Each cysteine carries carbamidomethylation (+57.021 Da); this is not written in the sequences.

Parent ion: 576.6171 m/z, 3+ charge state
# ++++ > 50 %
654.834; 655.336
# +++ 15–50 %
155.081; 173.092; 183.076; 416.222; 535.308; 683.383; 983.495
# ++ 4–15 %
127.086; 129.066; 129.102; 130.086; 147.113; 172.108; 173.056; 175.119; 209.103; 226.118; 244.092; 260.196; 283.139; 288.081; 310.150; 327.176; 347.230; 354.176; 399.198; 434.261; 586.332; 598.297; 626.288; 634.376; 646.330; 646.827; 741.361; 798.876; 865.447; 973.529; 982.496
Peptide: EAGPQAHM[+15.9949]QQVTSSLK
Assignment confidence: 90%
Alternatives: none found
Monoisotopic mass: 1726.8308 Da | Error: -0.8 ppm | Matched intensity: 23% | Bond coverage: 6 of 15 | Protein match: Fibroblast growth factor-binding protein 2 (FGFBP2, Q9BYJ0) | Residues: 119-134 | Taxon: Homo sapiens | Stretches of unproven order: E1-Q10
Annotated peaks: 147.11 y1, 260.20 y2, 347.23 y3, 434.26 y4, 535.31 y5, 634.38 y6, 129.10 y1-H2O, 130.09 y1-NH3, 973.53 y9-CH4SO, 183.08 b2-H2O, 173.09 a2

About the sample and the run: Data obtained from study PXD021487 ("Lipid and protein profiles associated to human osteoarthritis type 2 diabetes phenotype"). Sample organism: Homo sapiens. Sample details: material: cartilage tissue; clinical group: osteoarthritis; extract: tryptic peptide digest. The proteins had been digested by trypsin. The peptide ions were fragmented by HCD; the mass spectrometer was Q Exactive.